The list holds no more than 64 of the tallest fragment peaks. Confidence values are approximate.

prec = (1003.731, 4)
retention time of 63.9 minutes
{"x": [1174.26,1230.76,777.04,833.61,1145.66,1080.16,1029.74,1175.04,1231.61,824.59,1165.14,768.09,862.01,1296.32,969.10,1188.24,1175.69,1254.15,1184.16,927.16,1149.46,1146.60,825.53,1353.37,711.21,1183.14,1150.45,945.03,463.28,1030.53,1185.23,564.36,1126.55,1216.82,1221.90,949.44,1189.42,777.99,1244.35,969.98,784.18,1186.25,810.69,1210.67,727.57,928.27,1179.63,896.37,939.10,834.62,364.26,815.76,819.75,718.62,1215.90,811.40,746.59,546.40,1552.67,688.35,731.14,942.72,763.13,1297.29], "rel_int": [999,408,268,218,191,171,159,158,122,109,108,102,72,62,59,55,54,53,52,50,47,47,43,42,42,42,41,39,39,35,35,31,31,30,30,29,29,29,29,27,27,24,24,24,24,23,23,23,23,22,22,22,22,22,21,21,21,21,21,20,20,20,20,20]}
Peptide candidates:
  HLIVTPS(fo)GC(cam)GEQNMIGMTPTVIAVHYLDETEQWEK	0.75
Observed mass: 4010.895 Da
Matched peaks: 949.44 -> y7, 1029.74 -> y17++, 1080.16 -> y18++ +T, 1145.66 -> y19++ +M, 1174.26 -> y20++ +G, 1230.76 -> y21++ +I, 1296.32 -> y22++ +M, 1353.37 -> y23++ +N, 364.26 -> b3 +HLI, 463.28 -> b4 +V, 564.36 -> b5 +T, 1179.63 -> b11, 1552.67 -> b14 +QNM, 777.04 -> b14++, 862.01 -> b16++ +IG, 1126.55 -> b21++, 1183.14 -> b22++ +I, 1165.14 -> y20-H2O++, 546.40 -> b5-H2O, 768.09 -> b14-H2O++, 824.59 -> y13++ or b15-H2O++, 833.61 -> b15++ or b8

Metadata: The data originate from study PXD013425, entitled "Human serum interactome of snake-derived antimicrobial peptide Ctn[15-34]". Organism: Homo sapiens. Proteolysis: trypsin. Instrument: LTQ Orbitrap Velos; fragmentation: CID. The fragment scans are low resolution (about ±0.5 m/z).